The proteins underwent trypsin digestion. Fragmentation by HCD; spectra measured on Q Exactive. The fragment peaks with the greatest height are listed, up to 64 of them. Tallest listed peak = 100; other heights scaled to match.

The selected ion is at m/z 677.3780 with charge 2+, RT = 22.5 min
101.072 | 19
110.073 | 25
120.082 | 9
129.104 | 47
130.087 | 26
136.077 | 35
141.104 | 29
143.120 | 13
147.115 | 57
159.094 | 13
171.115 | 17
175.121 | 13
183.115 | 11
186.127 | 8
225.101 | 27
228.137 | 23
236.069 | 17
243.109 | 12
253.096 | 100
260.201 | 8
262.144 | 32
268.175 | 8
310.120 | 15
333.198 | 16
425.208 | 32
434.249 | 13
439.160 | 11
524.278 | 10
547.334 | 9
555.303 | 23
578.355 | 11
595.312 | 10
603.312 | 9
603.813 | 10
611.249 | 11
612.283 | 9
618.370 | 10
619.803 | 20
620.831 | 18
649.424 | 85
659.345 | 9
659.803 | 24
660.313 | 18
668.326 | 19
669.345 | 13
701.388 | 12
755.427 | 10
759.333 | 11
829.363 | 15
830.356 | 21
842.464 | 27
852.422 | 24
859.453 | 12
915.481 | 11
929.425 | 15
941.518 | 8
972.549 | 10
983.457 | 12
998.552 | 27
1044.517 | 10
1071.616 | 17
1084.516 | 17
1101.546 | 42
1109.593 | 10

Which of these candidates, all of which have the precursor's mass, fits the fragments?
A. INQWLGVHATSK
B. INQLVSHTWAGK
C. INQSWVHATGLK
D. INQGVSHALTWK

D, namely INQGVSHALTWK. The counts of b and y ions that match are 4 for A, 4 for B, 5 for C and 10 for D.

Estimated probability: 0.99
Peak annotations: 101.072 [imm Q], 110.073 [imm H], 129.104 [y1-H2O], 130.087 [y1-NH3], 147.115 [y1], 159.094 [imm W], 228.137 [b2], 333.198 [y2], 434.249 [y3], 547.334 [y4], 555.303 [y10-NH3++], 595.312 [b11-H2O++], 618.370 [y5], 620.831 [y11++], 755.427 [y6], 842.464 [y7], 941.518 [y8], 998.552 [y9], 1109.593 [y10-NH3]